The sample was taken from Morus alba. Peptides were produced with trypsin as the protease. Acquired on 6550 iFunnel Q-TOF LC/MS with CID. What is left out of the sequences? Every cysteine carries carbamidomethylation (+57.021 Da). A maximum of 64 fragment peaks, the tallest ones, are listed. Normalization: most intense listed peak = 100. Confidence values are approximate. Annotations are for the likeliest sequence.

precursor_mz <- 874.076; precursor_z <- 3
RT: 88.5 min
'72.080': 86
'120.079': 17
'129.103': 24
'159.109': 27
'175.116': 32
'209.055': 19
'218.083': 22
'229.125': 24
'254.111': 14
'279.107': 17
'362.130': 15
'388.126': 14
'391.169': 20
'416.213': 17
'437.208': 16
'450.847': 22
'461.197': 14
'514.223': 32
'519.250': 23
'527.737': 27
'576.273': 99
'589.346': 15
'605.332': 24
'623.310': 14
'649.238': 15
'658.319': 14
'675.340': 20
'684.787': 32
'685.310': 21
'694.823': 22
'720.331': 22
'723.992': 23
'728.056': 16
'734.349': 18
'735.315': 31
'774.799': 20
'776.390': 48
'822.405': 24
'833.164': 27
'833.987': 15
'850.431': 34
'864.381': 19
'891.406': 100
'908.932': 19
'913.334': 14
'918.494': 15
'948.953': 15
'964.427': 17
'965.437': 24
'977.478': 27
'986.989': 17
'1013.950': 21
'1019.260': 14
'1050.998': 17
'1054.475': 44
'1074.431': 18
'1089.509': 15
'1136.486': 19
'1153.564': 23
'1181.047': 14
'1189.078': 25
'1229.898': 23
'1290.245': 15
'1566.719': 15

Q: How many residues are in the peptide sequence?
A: 22 residues in total.

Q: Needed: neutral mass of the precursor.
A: Computed: 2619.206 Da. Method: (m/z − 1.00728) × 3.

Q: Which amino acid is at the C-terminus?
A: R (arginine).

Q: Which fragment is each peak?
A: y1 = 175.116, y4 = 519.250, y5 = 576.273, y6 = 675.340, y7 = 776.390, y8 = 891.406, y9 = 1054.475, y9²⁺ = 527.737, y10 = 1153.564, y18²⁺ = 1050.998, y20²⁺ = 1189.078, b3 = 391.169, b5 = 649.238, b12²⁺ = 734.349, b13 = 1566.719, y6-NH3 = 658.319, y8-H2O²⁺ = 437.208, y17-H2O²⁺ = 977.478, b16-H2O²⁺ = 964.427, b17-H2O²⁺ = 1013.950, imm V = 72.080, imm F = 120.079

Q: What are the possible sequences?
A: ENFEELSEKFDVVYDTVGQSER (0.99)

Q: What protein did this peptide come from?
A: Quinone oxidoreductase-like protein (L484_020498, W9SPT9, Morus notabilis), residues 212 to 233.